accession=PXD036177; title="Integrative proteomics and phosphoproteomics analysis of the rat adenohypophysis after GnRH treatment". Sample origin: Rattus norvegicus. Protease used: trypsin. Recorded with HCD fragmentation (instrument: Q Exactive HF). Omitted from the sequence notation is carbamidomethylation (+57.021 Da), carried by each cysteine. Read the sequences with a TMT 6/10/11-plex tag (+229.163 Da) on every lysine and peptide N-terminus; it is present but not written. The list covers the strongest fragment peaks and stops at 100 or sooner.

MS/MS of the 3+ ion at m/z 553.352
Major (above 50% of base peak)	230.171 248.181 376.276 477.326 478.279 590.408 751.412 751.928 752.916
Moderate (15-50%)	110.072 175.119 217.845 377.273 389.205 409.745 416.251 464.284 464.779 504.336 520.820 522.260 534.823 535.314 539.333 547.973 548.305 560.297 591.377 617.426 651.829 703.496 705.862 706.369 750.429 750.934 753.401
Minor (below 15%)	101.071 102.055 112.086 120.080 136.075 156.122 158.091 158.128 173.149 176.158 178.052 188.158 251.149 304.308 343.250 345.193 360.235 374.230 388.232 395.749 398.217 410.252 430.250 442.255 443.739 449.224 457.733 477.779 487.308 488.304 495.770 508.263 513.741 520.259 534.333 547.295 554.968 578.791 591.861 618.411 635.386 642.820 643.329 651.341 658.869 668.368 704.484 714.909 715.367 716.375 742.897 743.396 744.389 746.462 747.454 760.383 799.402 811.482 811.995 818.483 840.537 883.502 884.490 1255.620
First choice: KCAHILTK - 99%
PTMs: only the fixed ones; Theoretical neutral mass: 1657.0318 Da; Bond coverage: 6 of 7; Protein: Coatomer subunit gamma-1 (Copg1, Q4AEF8); Residues: 43-50; Observed mass: 1657.034 Da; Order not fixed by the main ion series: K1-C2
Interpreted peaks:
376.276 y(1)
477.326 y(2)
590.408 y(3)
703.496 y(4)
840.537 y(5)
747.454 b(2)
374.230 b(2)^2+
818.483 b(3)
409.745 b(3)^2+
478.279 b(4)^2+
534.823 b(5)^2+
343.250 y(4)-H2O^2+
110.072 immonium H
230.171 whole tag